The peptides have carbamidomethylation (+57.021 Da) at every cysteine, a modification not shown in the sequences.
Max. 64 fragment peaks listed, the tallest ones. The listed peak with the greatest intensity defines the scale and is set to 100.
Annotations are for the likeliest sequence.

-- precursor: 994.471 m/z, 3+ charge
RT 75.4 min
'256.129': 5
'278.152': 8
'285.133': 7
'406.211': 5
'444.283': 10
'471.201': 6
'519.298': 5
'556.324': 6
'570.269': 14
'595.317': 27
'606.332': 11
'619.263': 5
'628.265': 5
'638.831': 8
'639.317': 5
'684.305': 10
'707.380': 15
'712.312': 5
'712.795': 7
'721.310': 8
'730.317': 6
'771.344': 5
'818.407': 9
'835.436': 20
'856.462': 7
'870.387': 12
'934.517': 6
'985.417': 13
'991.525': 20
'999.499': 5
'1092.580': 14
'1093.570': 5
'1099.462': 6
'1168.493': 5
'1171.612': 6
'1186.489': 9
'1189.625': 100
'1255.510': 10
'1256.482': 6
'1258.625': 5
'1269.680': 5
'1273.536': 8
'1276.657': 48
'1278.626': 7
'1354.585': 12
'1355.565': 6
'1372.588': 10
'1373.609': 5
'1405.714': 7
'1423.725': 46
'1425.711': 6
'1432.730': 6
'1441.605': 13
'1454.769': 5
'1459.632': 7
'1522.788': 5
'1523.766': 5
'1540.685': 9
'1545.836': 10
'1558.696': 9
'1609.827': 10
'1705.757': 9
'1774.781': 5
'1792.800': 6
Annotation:
| m/z | ion |
|---|---|
| 278.152 | y2 |
| 406.211 | y3 |
| 519.298 | y4 |
| 606.332 | y5 |
| 707.380 | y6 |
| 835.436 | y7 |
| 934.517 | y8 |
| 991.525 | y9 |
| 1092.580 | y10 |
| 1189.625 | y11 |
| 595.317 | y11++ |
| 1276.657 | y12 |
| 638.831 | y12++ |
| 1423.725 | y13 |
| 1522.788 | y14 |
| 1609.827 | y15 |
| 285.133 | b2 |
| 471.201 | b4 |
| 570.269 | b5 |
| 684.305 | b6 |
| 870.387 | b7 |
| 985.417 | b8 |
| 1099.462 | b9 |
| 1186.489 | b10 |
| 1273.536 | b11 |
| 1372.588 | b12 |
| 1459.632 | b13 |
| 730.317 | b13++ |
| 1558.696 | b14 |
| 1705.757 | b15 |
| 1792.800 | b16 |
| 818.407 | y7-NH3 |
| 1171.612 | y11-H2O |
| 1258.625 | y12-H2O |
| 1405.714 | y13-H2O |
| 1168.493 | b10-H2O |
| 1255.510 | b11-H2O |
| 1256.482 | b11-NH3 |
| 628.265 | b11-H2O++ |
| 1354.585 | b12-H2O |
| 1355.565 | b12-NH3 |
| 1441.605 | b13-H2O |
| 721.310 | b13-H2O++ |
| 1540.685 | b14-H2O |
| 771.344 | b14-NH3++ |
| 1774.781 | b16-H2O |
| 256.129 | int PTG |
Leading candidate: FHDAVNWDNSSVSVFSPTGVQTSLQMK (0.99)
Modifications: none
Monoisotopic mass: 2980.4025 Da
Matched intensity: 85%
Backbone bonds with an ion: 23 of 26
Organism: Segatella baroniae
Observed mass: 2980.391 Da

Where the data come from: Sampled organism(s): Segatella baroniae B14. Sample conditions: strain: B14; material: cells; medium: M2-B. Digestion of the proteins employed trypsin. Fragment spectra were generated by HCD and measured on Q Exactive HF.